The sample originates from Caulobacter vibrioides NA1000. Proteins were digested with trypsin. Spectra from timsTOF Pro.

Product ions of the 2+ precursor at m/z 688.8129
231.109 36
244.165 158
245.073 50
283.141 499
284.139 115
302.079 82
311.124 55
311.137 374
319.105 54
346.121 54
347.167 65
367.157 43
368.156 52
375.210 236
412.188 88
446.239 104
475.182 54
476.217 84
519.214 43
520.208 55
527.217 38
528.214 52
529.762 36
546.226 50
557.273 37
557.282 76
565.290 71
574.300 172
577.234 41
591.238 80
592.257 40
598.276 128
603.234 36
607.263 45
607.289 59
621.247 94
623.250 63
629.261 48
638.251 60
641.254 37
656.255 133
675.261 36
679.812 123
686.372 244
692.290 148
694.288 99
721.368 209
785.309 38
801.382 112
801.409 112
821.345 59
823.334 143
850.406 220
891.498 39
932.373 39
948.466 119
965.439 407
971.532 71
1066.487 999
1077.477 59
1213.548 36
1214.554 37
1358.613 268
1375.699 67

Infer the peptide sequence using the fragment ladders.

Given a precursor m/z of 688.8129 and a charge of 2+, the neutral mass equals 1375.611 Da.

y ladder, starting at 19.018 for water plus a proton, read from the C-terminus:
y2 244.165: +225.147 = a gap that could be K + P
y3 375.210: +131.045 = M
y4 446.239: +71.029 = A
y5 574.300: +128.061 = Q
y6 721.368: +147.068 = F
y7 850.406: +129.038 = E
y8 965.439: +115.033 = D
y9 1066.487: +101.048 = T
y10 1213.548: +147.061 = F
What remains between the final y ion and the whole peptide (MH+)? 163.07 = Y

b series, N-terminal end first, starting from the mass of a proton (1.007):
b2 311.137: +310.130 = a gap that could be F + Y
b3 412.188: +101.051 = T
b4 527.217: +115.029 = D
b5 656.255: +129.038 = E

From these steps alone: YFTDEFQAM[225.147].

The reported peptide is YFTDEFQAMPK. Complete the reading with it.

225.147 Da is PK, whose residues add up to 225.148.
Peptide mass: 1375.612 Da (calculated).

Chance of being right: 99%
Peak annotations: y2 (244.17); a2 (283.14); b2 (311.14); TDE internal (346.12); y3 (375.21); b3 (412.19); y4 (446.24); b4 (527.22); y5-NH3 (557.27); y5 (574.30); y10-H2O++ (598.28); y10++ (607.29); b5-H2O (638.25); b5 (656.26); prec-H2O++ (679.81); y6 (721.37); b6-H2O (785.31); y7 (850.41); y8 (965.44); y9 (1066.49); y10 (1213.55); y10 13C (1214.55)